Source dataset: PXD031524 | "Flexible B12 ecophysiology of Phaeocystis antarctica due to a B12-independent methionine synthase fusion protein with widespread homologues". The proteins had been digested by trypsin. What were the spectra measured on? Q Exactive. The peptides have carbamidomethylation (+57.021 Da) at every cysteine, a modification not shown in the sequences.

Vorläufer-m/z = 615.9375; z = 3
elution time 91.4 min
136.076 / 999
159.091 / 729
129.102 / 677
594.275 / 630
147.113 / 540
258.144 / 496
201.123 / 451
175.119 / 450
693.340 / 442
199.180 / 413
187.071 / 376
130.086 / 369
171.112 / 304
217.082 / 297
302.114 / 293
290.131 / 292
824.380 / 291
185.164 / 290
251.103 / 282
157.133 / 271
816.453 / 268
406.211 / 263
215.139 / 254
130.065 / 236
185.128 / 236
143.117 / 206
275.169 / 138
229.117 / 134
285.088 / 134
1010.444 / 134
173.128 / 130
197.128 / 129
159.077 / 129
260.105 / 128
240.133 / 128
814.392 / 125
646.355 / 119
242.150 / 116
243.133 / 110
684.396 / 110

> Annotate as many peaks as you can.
{"imm Y": 136.08, "imm W": 159.09, "y1-H2O": 129.10, "y5": 594.28, "y1": 147.11, "y2-NH3": 258.14, "y6": 693.34, "int GE": 187.07, "y1-NH3": 130.09, "b2": 302.11, "y7": 824.38, "y3": 406.21, "y2": 275.17, "y9": 1010.44, "int GE-CO": 159.08, "int MQ": 260.11}

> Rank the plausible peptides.
WDYAQTAGEMVGMMQK
Estimated probability: 99%

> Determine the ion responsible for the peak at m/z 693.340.
The peak at m/z 693.340 comes from y6, that is, the last 6 residues (VGMMQK), charge 1+.

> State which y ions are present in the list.
y1, y2, y3, y5, y6, y7 and y9.